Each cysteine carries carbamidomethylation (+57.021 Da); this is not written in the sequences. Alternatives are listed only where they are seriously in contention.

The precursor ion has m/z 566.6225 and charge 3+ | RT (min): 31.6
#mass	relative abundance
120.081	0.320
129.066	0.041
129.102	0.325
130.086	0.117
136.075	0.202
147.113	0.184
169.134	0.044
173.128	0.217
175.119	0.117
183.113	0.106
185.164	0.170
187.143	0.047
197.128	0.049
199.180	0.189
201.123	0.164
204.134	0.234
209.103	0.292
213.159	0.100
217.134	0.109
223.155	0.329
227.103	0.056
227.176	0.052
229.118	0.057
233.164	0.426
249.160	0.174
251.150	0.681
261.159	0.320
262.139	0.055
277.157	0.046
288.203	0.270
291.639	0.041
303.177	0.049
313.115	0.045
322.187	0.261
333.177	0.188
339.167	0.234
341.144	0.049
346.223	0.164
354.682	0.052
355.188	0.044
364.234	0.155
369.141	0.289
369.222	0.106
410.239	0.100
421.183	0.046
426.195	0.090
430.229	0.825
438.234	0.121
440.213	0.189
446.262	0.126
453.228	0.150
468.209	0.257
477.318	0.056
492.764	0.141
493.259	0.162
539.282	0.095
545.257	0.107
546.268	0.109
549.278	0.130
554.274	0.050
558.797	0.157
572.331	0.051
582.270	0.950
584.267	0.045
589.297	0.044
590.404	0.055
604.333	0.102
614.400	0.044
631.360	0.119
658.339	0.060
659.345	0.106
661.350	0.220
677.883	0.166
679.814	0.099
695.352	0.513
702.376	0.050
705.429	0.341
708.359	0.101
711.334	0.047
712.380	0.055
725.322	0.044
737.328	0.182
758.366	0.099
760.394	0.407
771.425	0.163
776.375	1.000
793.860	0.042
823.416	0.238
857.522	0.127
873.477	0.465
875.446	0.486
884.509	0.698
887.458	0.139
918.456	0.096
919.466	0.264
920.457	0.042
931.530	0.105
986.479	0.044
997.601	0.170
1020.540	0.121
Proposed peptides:
* AHIMEIQVN[Deamidated]GGTIADK	confident
Modifications: deamidation on N9 | Backbone bonds with an ion: 13 of 15 | From protein: 60S ribosomal protein L3 (NEZAVI_LOCUS2120, A0A9P0E530) | Organism: Nezara viridula | Stretches of unproven order: A1-H2, G11-T12
Fragment matches: 129.10 (y1-18); 130.09 (y1-17); 147.11 (y1); 209.10 (b2); 262.14 (y2); 291.64 (b5^2); 322.19 (b3); 333.18 (y3); 446.26 (y4); 453.23 (b4); 554.27 (a5); 558.80 (y11^2); 582.27 (b5); 604.33 (y6); 661.35 (y7); 695.35 (b6); 758.37 (y8-18); 776.38 (y8); 823.42 (b7); 875.45 (y9); 986.48 (y10-17)

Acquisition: The sample derives from Nezara viridula. Salivary glands from four mature females dissected, crushed and sonicated in extraction buffer; reduced, alkylated, cleaned up with a 2D Clean-Up Kit, digested in solution with trypsin; LC-MS/MS on Q Exactive Plus, positive ion mode. Recorded for this sample: material: salivary glands; sex and stage: mature female; extract: soluble protein extract, trypsin digest. Digestion protease: trypsin. The mass spectrometer used for acquisition was Q Exactive Plus.